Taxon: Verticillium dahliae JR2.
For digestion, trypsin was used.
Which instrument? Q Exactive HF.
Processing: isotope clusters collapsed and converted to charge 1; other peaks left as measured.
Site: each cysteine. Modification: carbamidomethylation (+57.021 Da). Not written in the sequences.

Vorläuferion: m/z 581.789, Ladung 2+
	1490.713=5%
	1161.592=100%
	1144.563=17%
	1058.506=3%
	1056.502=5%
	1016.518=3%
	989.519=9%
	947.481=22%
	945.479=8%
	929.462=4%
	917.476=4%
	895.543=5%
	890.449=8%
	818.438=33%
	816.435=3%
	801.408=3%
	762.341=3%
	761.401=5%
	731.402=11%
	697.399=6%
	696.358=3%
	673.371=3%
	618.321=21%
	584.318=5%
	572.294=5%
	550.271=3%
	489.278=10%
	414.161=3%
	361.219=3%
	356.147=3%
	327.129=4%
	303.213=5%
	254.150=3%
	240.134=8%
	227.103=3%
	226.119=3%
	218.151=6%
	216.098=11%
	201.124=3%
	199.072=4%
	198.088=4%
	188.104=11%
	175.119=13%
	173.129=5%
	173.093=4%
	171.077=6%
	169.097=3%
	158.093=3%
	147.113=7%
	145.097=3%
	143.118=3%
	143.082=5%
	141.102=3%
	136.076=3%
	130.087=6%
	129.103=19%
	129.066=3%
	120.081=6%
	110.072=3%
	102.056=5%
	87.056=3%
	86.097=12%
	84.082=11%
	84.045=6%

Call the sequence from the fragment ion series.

The precursor is at m/z 581.789, its charge is 2+, and its neutral mass is 1161.563 Da.

Here is the y series, read from the C-terminus and starting from water plus a proton (19.018):
y1 175.119: +156.101 = R
y3 361.219: +186.100 = maybe S + V; order not shown
y4 489.278: +128.059 = Q
y5 618.321: +129.043 = E
y6 731.402: +113.081 = L/I
y7 818.438: +87.036 = S
y8 947.481: +129.043 = E
The last y ion falls 215.09 short of MH+, which corresponds to maybe N + T, or Q + S; order not shown

These singly charged ions give only part of the sequence: <gap 215.09>ESLEQ<gap 186.100>R. Mass does not tell L from I, so L stands for either.

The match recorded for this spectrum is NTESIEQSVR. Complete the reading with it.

- NT: calculated 215.091, observed 215.09
- SV: calculated 186.100, observed 186.100
Calculated mass 1161.563 Da; observed 1161.563 Da.

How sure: 99%
Peaks accounted for: 818.438 y7 | 947.481 y8 | 618.321 y5 | 175.119 y1 | 86.097 imm L/I | 216.098 b2 | 188.104 a2 | 731.402 y6 | 489.278 y4 | 84.045 imm E-H2O | 102.056 imm E | 929.462 y8-H2O | 199.072 b2-NH3 | 198.088 b2-H2O | 327.129 b3-H2O | 361.219 y3 | 158.093 y1-NH3 | 414.161 b4-H2O | 801.408 y7-NH3 | 87.056 a1